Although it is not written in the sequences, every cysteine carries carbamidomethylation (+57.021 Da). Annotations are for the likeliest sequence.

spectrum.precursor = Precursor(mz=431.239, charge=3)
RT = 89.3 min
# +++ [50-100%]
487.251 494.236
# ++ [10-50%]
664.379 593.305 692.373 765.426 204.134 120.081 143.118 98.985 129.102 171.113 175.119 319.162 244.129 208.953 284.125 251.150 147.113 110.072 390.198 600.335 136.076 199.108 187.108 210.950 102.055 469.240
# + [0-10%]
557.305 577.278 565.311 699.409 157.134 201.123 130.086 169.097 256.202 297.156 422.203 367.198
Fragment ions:
- 147.113: y1
- 204.134: y2
- 319.162: y3
- 390.198: y4
- 487.251: y5
- 244.129: y5(2+)
- 600.335: y6
- 699.409: y7
- 251.150: b2
- 494.236: b4
- 593.305: b5
- 297.156: b5(2+)
- 692.373: b6
- 129.102: y1-H2O
- 130.086: y1-NH3
- 187.108: y2-NH3
- 565.311: a5
- 664.379: a6
- 169.097: PA internal
- 284.125: PAN[Deamidated] internal
- 102.055: immonium E
- 110.072: immonium H
Rank 1: HLNEVVIPAN[Deamidated]GK (0.99)
Mods: deamidation on N10 | Formula: C57H94N16O18 | Calculated mass: 1290.6932 Da | Cleavages seen: 9 of 11 | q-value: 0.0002

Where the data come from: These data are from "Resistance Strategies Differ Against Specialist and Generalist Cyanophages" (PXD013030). The proteins had been digested by trypsin. MS instrument: Q Exactive | fragmentation: HCD.